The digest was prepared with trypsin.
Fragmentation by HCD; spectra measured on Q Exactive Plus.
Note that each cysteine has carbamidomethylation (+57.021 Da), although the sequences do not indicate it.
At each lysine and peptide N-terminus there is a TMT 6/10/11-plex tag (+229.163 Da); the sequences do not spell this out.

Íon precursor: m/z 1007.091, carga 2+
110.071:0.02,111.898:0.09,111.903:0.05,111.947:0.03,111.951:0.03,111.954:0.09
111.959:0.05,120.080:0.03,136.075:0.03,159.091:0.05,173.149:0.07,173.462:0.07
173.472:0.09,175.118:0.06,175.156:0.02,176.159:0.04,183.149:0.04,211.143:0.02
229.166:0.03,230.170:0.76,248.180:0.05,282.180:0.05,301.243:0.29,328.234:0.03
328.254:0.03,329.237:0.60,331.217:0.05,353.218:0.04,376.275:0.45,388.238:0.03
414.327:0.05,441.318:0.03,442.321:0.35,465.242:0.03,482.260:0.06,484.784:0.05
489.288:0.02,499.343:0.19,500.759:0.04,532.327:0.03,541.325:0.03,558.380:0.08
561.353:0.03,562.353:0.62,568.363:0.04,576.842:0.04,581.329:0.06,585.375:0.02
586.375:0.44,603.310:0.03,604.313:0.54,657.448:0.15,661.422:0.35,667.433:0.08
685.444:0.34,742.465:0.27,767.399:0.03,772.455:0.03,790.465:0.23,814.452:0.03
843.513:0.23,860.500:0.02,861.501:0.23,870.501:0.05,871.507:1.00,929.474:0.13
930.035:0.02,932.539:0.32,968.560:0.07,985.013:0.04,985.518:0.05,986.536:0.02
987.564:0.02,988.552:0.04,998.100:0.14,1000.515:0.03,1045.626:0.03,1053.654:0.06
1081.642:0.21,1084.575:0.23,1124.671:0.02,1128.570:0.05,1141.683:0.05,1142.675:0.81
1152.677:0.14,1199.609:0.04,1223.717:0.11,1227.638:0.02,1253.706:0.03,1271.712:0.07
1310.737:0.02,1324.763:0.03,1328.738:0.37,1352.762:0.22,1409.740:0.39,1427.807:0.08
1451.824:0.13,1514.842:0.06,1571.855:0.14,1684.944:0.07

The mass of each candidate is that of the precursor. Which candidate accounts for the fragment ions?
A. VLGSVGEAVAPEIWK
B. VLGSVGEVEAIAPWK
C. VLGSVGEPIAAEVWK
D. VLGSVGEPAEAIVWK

Answer: C
The b and y ions that match come to 17 for A, 18 for B, 27 for C and 21 for D.

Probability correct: 99%
Fragment assignments: imm. W (159.09) | int PI-CO (183.15) | int PI (211.14) | cleaved tag (230.17) | int PIA (282.18) | a1+ (301.24) | b1+ (329.24) | int PIAA (353.22) | y1+ (376.28) | a2+ (414.33) | b2+ (442.32) | int PIAAE (482.26) | b3+ (499.34) | a4+ (558.38) | y2+ (562.35) | b4-H2O+ (568.36) | int PIAAEV (581.33) | b4+ (586.38) | a5+ (657.45) | y3+ (661.42) | b5-H2O+ (667.43) | b5+ (685.44) | b6+ (742.47) | y4-H2O+ (772.46) | y4+ (790.47) | a7+ (843.51) | y5+ (861.50) | b7+ (871.51) | y6+ (932.54) | b8+ (968.56) | y7+ (1045.63) | a9+ (1053.65) | b9+ (1081.64) | y8-H2O+ (1124.67) | y8+ (1142.68) | b10+ (1152.68) | b11+ (1223.72) | y9-H2O+ (1253.71) | y9+ (1271.71) | y10-H2O+ (1310.74) | a12+ (1324.76) | y10+ (1328.74) | b12+ (1352.76) | y11+ (1427.81) | b13+ (1451.82) | y12+ (1514.84) | y13+ (1571.86) | y14+ (1684.94)
Likely interfering peptide: TGTDPIDAQVYTSLFR (2+), giving y1+ (175.12) | b2+ (388.24) | b3+ (489.29) | b4+ (604.31) | b6+ (814.45) | b7+ (929.47) | b8+ (1000.52) | y9+ (1084.58) | b9+ (1128.57) | y10+ (1199.61) | b10+ (1227.64) | y12+ (1409.74)